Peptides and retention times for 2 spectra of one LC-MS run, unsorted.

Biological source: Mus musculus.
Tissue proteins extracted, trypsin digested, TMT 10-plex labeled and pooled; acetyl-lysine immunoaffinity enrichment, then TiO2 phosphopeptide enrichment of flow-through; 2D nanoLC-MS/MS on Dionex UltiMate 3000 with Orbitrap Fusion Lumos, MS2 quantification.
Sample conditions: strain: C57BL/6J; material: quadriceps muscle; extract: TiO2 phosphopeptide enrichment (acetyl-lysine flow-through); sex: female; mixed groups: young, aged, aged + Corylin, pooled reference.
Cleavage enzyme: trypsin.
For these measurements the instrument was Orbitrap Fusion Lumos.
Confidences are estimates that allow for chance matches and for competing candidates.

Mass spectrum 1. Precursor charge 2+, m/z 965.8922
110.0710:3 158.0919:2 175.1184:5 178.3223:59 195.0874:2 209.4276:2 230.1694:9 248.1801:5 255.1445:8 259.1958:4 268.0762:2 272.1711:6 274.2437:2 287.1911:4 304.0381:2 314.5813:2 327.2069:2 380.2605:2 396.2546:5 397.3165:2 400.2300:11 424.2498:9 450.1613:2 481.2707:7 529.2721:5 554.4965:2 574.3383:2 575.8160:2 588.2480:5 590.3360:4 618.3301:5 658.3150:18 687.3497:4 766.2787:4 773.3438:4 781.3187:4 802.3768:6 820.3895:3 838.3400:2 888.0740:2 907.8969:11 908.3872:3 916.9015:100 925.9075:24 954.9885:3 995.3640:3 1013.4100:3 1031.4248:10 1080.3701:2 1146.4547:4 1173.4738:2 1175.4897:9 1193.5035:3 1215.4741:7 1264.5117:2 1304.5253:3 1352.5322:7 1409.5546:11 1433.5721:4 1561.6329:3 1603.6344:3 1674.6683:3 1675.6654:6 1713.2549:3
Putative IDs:
  (tmt)-GHGHS(ph)DEEDEEQPR (0.99)
Labelled peaks: 916.90 = prec-H3PO4(2+), 658.32 = y5, 1409.55 = y12-H3PO4, 400.23 = y3, 1031.42 = y8, 424.25 = b2, 1175.49 = b9-H3PO4, 230.17 = tag ion, 255.14 = y2-NH3, 1215.47 = y10-H3PO4, 481.27 = b3, 1352.53 = y11-H3PO4, 802.38 = b6-H3PO4, 272.17 = y2, 175.12 = y1, 618.33 = b4, 396.25 = a2, 529.27 = y4, 588.25 = b9-H3PO4(2+), 287.19 = b1, 1146.45 = y9, 1433.57 = b11-H3PO4, 773.34 = y6, 766.28 = b11(2+), 687.35 = b5-H3PO4, 781.32 = b12-H3PO4(2+), 259.20 = a1, 590.34 = a4, 1013.41 = y8-H2O, 1304.53 = b10-H3PO4, 1561.63 = b12-H3PO4, 110.07 = immonium H, 195.09 = internal HG, 158.09 = y1-NH3
Eluted at 10.1 min

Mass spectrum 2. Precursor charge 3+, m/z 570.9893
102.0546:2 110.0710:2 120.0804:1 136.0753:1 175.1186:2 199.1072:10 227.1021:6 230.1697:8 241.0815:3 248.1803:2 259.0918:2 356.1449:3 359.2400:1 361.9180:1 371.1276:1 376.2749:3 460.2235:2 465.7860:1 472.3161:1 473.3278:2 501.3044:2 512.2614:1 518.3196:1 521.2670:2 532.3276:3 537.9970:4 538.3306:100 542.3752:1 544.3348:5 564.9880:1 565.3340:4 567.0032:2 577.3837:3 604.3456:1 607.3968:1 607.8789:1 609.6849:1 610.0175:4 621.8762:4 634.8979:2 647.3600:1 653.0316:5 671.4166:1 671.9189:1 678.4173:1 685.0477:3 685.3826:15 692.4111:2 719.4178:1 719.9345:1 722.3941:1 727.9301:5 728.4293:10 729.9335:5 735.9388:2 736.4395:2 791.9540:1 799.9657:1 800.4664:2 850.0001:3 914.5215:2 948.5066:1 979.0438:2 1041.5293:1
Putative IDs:
  (tmt)-DDK(tmt)LAQLIT(ph)R (0.99)
Labelled peaks: 538.33 = prec-H3PO4(3+), 230.17 = tag ion, 565.33 = b6(2+), 621.88 = b7(2+), 577.38 = y8-H3PO4(2+), 175.12 = y1, 501.30 = b5(2+), 460.22 = b2, 634.90 = y9-H3PO4(2+), 719.93 = b9-H3PO4(2+), 564.99 = prec-H2O(3+), 465.79 = b4(2+), 678.42 = b8(2+)
Eluted at 54.3 min